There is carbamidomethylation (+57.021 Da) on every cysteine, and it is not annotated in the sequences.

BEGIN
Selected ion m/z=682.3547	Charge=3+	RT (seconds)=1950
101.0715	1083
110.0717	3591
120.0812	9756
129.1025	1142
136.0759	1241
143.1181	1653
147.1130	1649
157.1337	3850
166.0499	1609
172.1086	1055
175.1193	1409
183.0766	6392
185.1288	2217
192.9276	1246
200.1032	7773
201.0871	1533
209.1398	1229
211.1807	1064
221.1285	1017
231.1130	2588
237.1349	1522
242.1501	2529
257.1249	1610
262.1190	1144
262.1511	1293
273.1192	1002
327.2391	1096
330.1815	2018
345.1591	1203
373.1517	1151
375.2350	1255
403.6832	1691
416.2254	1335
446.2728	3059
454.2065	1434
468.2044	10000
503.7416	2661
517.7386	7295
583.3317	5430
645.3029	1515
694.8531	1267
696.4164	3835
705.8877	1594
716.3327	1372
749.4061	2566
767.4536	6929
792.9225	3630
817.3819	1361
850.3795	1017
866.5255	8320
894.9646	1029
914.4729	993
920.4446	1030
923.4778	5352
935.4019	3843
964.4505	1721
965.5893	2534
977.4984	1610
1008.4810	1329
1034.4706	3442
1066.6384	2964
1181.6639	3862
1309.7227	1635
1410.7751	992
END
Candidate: AQGGFSSTQDTVVALHALSR - very strong, 99%
Theoretical neutral mass: 2044.0338 Da; From protein: Pregnancy zone protein (PZP, P20742); Residues: 1250-1269; Organism: Homo sapiens; Precursor neutral mass: 2044.042 Da; Stretches of unproven order: A1-Q2, G4-F5
Assignments: y1 175.1193; y2 262.1511; y3 375.2350; y4 446.2728; y5 583.3317; y6 696.4164; y7 767.4536; y8 866.5255; y9 965.5893; y10 1066.6384; y11 1181.6639; y12 1309.7227; y13 1410.7751; y13^2+ 705.8877; y14^2+ 749.4061; y15^2+ 792.9225; y17^2+ 894.9646; y18^2+ 923.4778; b2 200.1032; b3 257.1249; y18-18^2+ 914.4729; b2-17 183.0766; a2 172.1086; internal AL-28 157.1337; internal AL 185.1288; internal GGF 262.1190; imm(Q) 101.0715; imm(H) 110.0717; imm(F) 120.0812

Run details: The biological material was derived from Homo sapiens. Conditions of this sample: material: blood plasma. MS/MS fragmentation: HCD.